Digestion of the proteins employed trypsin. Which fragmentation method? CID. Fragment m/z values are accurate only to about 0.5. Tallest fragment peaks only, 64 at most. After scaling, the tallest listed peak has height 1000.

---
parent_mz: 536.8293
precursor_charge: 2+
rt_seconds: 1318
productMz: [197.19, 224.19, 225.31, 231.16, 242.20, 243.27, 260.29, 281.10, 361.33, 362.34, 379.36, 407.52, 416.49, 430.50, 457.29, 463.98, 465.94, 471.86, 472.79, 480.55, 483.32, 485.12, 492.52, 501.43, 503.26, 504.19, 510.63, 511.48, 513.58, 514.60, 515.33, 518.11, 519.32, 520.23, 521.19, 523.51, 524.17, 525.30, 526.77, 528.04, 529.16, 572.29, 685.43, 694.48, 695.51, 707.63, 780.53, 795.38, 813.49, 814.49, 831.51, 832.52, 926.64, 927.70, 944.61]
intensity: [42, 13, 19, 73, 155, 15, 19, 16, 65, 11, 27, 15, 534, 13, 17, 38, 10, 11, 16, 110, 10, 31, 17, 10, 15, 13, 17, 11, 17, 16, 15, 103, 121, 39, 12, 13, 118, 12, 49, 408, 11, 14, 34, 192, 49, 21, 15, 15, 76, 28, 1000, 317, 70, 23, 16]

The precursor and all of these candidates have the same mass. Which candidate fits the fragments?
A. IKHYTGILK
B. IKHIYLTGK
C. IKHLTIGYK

A, IKHYTGILK. Matching the b and y ions to the spectrum gives 12 for A, 9 for B and 9 for C.

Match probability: 98%
Peak identities: 242.20 b2+ | 361.33 b3-H2O+ | 379.36 b3+ | 416.49 y7++ | 463.98 b8++ | 480.55 y8++ | 528.04 p-H2O++ | 694.48 y6+ | 695.51 y6+ iso1 | 831.51 y7+ | 832.52 y7+ iso1 | 926.64 b8+ | 927.70 b8+ iso1